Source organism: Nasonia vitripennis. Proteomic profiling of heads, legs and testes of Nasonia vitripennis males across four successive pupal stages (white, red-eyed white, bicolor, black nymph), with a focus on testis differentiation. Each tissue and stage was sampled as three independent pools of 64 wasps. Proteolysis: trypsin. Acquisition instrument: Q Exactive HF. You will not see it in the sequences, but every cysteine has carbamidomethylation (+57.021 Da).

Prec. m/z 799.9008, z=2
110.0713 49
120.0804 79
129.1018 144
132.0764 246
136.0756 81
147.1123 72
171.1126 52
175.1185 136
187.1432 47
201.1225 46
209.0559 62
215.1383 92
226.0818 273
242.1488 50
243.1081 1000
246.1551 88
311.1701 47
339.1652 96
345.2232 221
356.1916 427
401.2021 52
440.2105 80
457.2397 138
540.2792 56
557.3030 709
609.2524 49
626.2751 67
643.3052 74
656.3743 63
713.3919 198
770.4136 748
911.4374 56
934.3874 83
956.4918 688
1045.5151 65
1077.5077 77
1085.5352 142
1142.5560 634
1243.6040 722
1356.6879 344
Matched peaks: 171.1126 internal VA | 175.1185 y1 | 187.1432 internal LT-CO | 215.1383 internal LT | 226.0818 b2-NH3 | 242.1488 internal QL | 243.1081 b2 | 246.1551 y2 | 311.1701 internal GGVP | 339.1652 b3-NH3 | 345.2232 y3 | 356.1916 b3 | 401.2021 internal LTGE | 440.2105 b4-NH3 | 457.2397 b4 | 540.2792 y5-NH3 | 557.3030 y5 | 626.2751 b6-NH3 | 643.3052 b6 | 656.3743 y6 | 713.3919 y7 | 770.4136 y8 | 956.4918 y9 | 1085.5352 y10 | 1142.5560 y11 | 1243.6040 y12 | 1356.6879 y13
Matches:
  NQLTGEWGGVPDVAR, 99%
Modified residues: none; Calculated mass: 1597.7849 Da; Explained intensity: 87%; Backbone bonds with an ion: 12 of 14; From protein: Aconitate hydratase, mitochondrial (A0A7M7IW42); Location: 640-654; Species: Nasonia vitripennis